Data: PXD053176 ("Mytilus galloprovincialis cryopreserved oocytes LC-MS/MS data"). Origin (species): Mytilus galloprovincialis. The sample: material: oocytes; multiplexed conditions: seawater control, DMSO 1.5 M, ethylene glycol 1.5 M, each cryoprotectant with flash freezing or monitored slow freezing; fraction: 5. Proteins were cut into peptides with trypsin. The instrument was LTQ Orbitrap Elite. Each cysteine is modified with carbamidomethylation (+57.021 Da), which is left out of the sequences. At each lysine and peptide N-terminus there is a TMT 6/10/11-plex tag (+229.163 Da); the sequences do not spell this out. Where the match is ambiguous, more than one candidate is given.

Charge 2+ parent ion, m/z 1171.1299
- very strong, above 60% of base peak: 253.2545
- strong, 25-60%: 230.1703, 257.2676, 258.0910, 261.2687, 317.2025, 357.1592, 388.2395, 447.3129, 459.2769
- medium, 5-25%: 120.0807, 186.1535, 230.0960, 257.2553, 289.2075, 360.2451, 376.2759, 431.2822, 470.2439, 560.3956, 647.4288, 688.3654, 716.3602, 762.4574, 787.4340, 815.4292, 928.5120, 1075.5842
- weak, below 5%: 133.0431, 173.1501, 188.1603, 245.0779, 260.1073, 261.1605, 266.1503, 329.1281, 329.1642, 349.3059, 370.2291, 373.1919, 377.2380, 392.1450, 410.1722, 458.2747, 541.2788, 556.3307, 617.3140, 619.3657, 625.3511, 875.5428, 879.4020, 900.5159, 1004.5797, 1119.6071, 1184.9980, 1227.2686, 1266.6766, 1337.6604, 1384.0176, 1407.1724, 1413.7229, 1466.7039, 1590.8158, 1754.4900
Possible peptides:
1) SAAPCVLFFDELDSIAK (almost certain, 99%)
Formula: C101[13C]8H171N21[15N]2O31S; Precursor mass error: +0.5 ppm; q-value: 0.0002; From protein: Transitional endoplasmic reticulum ATPase (MGAL_10B073396, A0A8B6DJV9); Species: Mytilus galloprovincialis; Precursor neutral mass: 2340.245 Da; Residues whose order the peaks leave open: none
Peak labels:
- 120.08: imm. F
- 133.04: imm. C(cam)
- 230.10: internal-PC-CO
- 230.17: whole tag
- 245.08: internal-DE
- 258.09: internal-PC
- 260.11: internal-CV
- 261.16: internal-LF
- 289.21: a1
- 317.20: b1
- 329.13: internal-APC
- 357.16: internal-PCV
- 360.25: a2
- 370.23: b2-H2O
- 373.19: internal-CVL
- 376.28: y1
- 388.24: b2
- 392.15: internal-FDE
- 410.17: internal-FFD
- 431.28: a3
- 447.31: y2
- 459.28: b3
- 470.24: internal-PCVL
- 556.33: b4
- 560.40: y3
- 617.31: internal-PCVLF
- 647.43: y4
- 688.37: a5
- 716.36: b5
- 762.46: y5
- 787.43: a6
- 815.43: b6
- 875.54: y6
- 900.52: a7
- 928.51: b7
- 1004.58: y7
- 1075.58: b8
- 1119.61: y8
- 1266.68: y9